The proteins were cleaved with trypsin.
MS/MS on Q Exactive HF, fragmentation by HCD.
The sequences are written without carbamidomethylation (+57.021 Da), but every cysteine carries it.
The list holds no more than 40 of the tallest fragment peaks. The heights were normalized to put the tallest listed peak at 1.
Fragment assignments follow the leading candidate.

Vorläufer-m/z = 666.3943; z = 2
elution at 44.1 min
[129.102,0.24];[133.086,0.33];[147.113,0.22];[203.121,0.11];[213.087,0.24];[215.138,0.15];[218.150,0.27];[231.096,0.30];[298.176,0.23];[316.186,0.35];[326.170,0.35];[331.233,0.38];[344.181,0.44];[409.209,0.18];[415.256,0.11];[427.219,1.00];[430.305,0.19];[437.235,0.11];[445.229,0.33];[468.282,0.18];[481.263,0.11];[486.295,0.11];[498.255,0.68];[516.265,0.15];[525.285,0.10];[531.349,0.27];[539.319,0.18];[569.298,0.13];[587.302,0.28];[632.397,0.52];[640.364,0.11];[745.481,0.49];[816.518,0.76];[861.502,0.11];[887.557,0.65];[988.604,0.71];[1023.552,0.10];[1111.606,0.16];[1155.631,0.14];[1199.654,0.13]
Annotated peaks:
| m/z | ion |
|---|---|
| 129.102 | y1-18 |
| 147.113 | y1 |
| 213.087 | b2-18 |
| 215.138 | internal-TL |
| 218.150 | y2 |
| 231.096 | b2 |
| 316.186 | a3 |
| 326.170 | b3-18 |
| 331.233 | y3 |
| 344.181 | b3 |
| 415.256 | internal-ITTV |
| 427.219 | b4-18 |
| 430.305 | y4 |
| 445.229 | b4 |
| 486.295 | y10-17^2 |
| 498.255 | b5-18 |
| 516.265 | b5 |
| 531.349 | y5 |
| 569.298 | b6-18 |
| 587.302 | b6 |
| 632.397 | y6 |
| 745.481 | y7 |
| 816.518 | y8 |
| 887.557 | y9 |
| 988.604 | y10 |
Sequence: (fo)-TTLTAAITTVLAK
Posterior probability: 0.85
Modified residues: formylation on the N-terminus
Chemical formula: C59H106N14O20
Error: +2.4 ppm
Share of listed intensity explained: 80%
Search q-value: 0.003
Residues whose order the peaks leave open: T1-T2